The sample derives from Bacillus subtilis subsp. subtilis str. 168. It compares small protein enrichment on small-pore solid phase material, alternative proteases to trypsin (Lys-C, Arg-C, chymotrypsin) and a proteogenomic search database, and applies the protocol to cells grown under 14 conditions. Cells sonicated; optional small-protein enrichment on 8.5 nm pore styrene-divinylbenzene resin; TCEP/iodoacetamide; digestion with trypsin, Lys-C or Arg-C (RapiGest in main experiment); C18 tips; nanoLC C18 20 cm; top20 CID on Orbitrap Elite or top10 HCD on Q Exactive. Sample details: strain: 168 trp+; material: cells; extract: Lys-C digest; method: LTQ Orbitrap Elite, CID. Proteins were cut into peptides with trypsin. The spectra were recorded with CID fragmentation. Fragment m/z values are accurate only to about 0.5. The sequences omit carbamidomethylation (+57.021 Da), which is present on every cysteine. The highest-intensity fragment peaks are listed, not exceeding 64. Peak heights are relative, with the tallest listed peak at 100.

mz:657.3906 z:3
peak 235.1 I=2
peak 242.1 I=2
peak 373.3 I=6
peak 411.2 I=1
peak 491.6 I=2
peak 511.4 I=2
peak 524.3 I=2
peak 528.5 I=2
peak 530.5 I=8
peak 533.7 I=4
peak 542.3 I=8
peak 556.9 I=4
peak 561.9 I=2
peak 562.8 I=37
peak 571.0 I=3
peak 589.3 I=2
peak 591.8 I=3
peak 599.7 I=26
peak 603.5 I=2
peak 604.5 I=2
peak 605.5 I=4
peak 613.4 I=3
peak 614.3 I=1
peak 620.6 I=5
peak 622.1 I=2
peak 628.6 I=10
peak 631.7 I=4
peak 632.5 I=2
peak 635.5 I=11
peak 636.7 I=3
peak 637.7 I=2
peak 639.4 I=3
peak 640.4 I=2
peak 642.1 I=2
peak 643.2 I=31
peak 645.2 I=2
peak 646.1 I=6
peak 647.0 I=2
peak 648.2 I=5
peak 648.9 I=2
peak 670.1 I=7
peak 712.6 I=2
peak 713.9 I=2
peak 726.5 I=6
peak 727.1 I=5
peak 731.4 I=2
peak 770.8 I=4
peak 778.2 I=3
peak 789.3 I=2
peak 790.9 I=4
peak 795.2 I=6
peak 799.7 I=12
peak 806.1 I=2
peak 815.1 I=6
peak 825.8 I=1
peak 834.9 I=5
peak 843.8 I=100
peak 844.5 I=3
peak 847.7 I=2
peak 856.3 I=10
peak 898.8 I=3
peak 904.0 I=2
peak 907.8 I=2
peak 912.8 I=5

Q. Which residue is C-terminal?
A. The residue is lysine (K).

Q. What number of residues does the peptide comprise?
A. 18 amino acid residues.

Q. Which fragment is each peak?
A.
843.8	y(16)(2+)
562.8	y(16)(3+) or b(11)-H2O(2+)
599.7	y(17)-H2O(3+) or y(17)-NH3(3+)
799.7	b(15)(2+)
856.3	b(16)(2+)
530.5	y(15)(3+)
670.1	y(13)(2+)
795.2	y(15)(2+)
373.3	y(3)
726.5	y(14)(2+)
620.6	y(12)(2+)
731.4	b(6)

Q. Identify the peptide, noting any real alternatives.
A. [+43.0058]-IQPHLVVGTPGRIADLIK
Chance of being right: 85%